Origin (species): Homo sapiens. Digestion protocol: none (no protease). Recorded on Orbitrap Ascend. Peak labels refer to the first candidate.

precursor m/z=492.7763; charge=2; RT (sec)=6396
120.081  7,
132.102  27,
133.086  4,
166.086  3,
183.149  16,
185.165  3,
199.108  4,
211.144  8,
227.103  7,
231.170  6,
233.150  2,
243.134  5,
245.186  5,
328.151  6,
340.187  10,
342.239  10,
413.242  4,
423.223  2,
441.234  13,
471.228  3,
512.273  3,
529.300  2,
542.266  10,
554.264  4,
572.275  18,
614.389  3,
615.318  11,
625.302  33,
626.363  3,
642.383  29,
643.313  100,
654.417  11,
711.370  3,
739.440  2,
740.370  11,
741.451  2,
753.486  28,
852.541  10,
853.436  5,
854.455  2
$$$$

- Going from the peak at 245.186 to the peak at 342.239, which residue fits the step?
  For a gap of 97.053, the match is proline (P), with residue mass 97.053.

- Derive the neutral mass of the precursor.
  983.538 Da, calculated as (m/z − 1.00728) × 2.

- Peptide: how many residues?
  It has 9 residues.

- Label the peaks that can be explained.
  {"132.102": "y1+ +L", "245.186": "y2+ +I", "342.239": "y3+ +P", "199.108": "b2+ +TP", "328.151": "b3+ +E", "441.234": "b4+ +I", "572.275": "b5+ +M", "643.313": "b6+ +A", "740.370": "b7+ +P", "423.223": "b4-H2O+", "554.264": "b5-H2O+", "625.302": "b6-H2O+", "413.242": "a4+", "615.318": "a6+", "183.149": "internal PI-CO", "211.144": "internal PI", "227.103": "internal PE", "243.134": "internal EI", "340.187": "internal PEI", "471.228": "internal PEIM", "542.266": "internal PEIMA"}

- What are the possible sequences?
  TPEIMAPIL [0.99]

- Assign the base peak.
  The ion observed at m/z 643.313 is b6+. It represents the first 6 residues (TPEIMA), charge 1+.

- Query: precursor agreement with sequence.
  m/z calculated: 492.7754. Resulting error: +1.9 ppm.

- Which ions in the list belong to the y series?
  y1, y2 and y3.

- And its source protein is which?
  Proteasomal ubiquitin receptor ADRM1 (ADRM1, Q16186), residues 293 to 301.